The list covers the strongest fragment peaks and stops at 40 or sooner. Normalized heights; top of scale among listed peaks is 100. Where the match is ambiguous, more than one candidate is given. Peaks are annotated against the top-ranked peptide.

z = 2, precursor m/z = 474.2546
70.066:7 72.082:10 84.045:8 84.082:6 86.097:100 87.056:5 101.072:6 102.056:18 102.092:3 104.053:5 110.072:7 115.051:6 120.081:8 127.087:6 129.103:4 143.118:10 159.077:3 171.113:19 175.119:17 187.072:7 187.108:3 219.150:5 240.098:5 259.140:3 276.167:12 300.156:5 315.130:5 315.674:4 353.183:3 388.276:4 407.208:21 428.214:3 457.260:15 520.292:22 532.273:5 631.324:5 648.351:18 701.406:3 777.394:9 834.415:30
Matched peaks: imm(E-H2O) = 84.045; imm(L/I) = 86.097; imm(Q) = 101.072; imm(E) = 102.056; imm(M) = 104.053; a2 = 143.118; internal GE-CO = 159.077; b2 = 171.113; y1 = 175.119; internal GE = 187.072; y2-NH3 = 259.140; y2 = 276.167; b3 = 300.156; internal GEQ = 315.130; y5-H2O 2+ = 315.674; y3 = 407.208; b4 = 428.214; y4 = 520.292; y5-NH3 = 631.324; y5 = 648.351; y6 = 777.394; y7 = 834.415
ID: LGEQLMTR
Probability: 99%
PTMs: none | Formula: C39H70N12O13S | Share of listed intensity explained: 76% | Bond coverage: 7 of 7 | Species: Candidatus Nitrospira | Observed mass: 946.495 Da | Order not fixed by the main ion series: none

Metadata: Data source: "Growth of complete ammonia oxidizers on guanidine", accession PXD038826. The specimen is from Candidatus Nitrospira inopinata. Proteolysis: trypsin. Which instrument and fragmentation? Q Exactive HF and HCD.